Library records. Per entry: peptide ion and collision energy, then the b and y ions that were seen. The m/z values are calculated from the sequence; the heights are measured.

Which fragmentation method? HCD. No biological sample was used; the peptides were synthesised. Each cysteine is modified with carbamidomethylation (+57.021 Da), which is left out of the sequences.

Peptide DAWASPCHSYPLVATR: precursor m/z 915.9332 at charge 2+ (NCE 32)
175.119; 130 "y1"
187.071; 20 "b2"
276.167; 50 "y2"
347.204; 200 "y3"
373.151; 370 "b3"
444.188; 250 "b4"
446.272; 70 "y4"
522.285; 160 "y9^2+"
531.220; 100 "b5"
559.356; 20 "y5"
602.301; 170 "y10^2+"
650.827; 669 "y11^2+"
656.409; 509 "y6"
694.343; 380 "y12^2+"
729.862; 150 "y13^2+"
819.472; 250 "y7"
822.901; 150 "y14^2+"
858.420; 100 "y15^2+"
906.504; 460 "y8"
925.362; 30 "b8"
1012.394; 50 "b9"
1043.563; 330 "y9"
1175.458; 50 "b10"
1203.594; 120 "y10"
1300.647; 999 "y11"
1387.679; 340 "y12"
1458.716; 160 "y13"
1484.663; 30 "b13"

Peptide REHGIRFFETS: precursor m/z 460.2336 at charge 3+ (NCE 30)
106.050; 200 "y1"
207.098; 110 "y2"
212.109; 50 "b3^2+"
240.619; 20 "b4^2+"
286.151; 30 "b2"
375.212; 60 "b6^2+"
423.210; 20 "b3"
448.746; 70 "b7^2+"
480.231; 20 "b4"
522.280; 250 "b8^2+"
586.802; 999 "b9^2+"
593.315; 10 "b5"
637.325; 160 "b10^2+"
786.378; 10 "y6"

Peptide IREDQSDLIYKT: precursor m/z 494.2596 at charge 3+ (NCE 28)
120.066; 200 "y1"
248.160; 599 "y2"
257.635; 60 "b4^2+"
262.658; 170 "y4^2+"
270.192; 120 "b2"
319.200; 150 "y5^2+"
321.664; 290 "b5^2+"
365.180; 160 "b6^2+"
376.713; 10 "y6^2+"
399.235; 30 "b3"
411.224; 999 "y3"
420.229; 10 "y7^2+"
422.693; 360 "b7^2+"
479.235; 70 "b8^2+"
514.262; 280 "b4"
524.308; 619 "y4"
637.392; 250 "y5"
642.321; 300 "b5"
684.344; 20 "y11^2+"
729.353; 80 "b6"
752.419; 140 "y6"
839.451; 90 "y7"
844.380; 619 "b7"
957.464; 250 "b8"
1070.548; 70 "b9"
1233.611; 40 "b10"

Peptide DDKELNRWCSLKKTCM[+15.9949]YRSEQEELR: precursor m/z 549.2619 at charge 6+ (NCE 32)
144.605; 10 "y2^2+"
175.119; 420 "y1"
231.061; 110 "b2"
288.203; 999 "y2"
359.156; 20 "b3"
417.246; 559 "y3"
436.217; 30 "b7^2+"
488.199; 70 "b4"
515.921; 20 "b12^3+"
523.765; 60 "y8^2+"
529.257; 70 "b8^2+"
546.288; 370 "y4"
558.619; 20 "b13^3+"
582.603; 20 "y13^3+"
592.302; 30 "b14^3+"
601.283; 30 "b5"
605.297; 70 "y9^2+"
625.301; 80 "y14^3+"
652.788; 20 "b10^2+"
674.347; 40 "y5"
678.814; 20 "y10^2+"
709.330; 20 "b11^2+"
715.326; 30 "b6"
745.350; 20 "y17^3+"
809.353; 20 "y12^2+"
873.401; 30 "y13^2+"

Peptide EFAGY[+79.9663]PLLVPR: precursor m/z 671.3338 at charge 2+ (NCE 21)
175.119; 20 "y1"
272.172; 430 "y2"
277.118; 130 "b2"
347.734; 20 "y6^2+"
348.155; 100 "b3"
371.240; 390 "y3"
405.177; 20 "b4"
469.249; 20 "y7^2+"
484.324; 80 "y4"
497.760; 300 "y8^2+"
533.278; 569 "y9^2+"
597.408; 10 "y5"
606.812; 50 "y10^2+"
648.207; 190 "b5"
694.461; 999 "y6"
858.343; 10 "b7"
937.491; 80 "y7"
971.427; 70 "b8"
994.512; 300 "y8"
1065.549; 210 "y9"
1070.496; 90 "b9"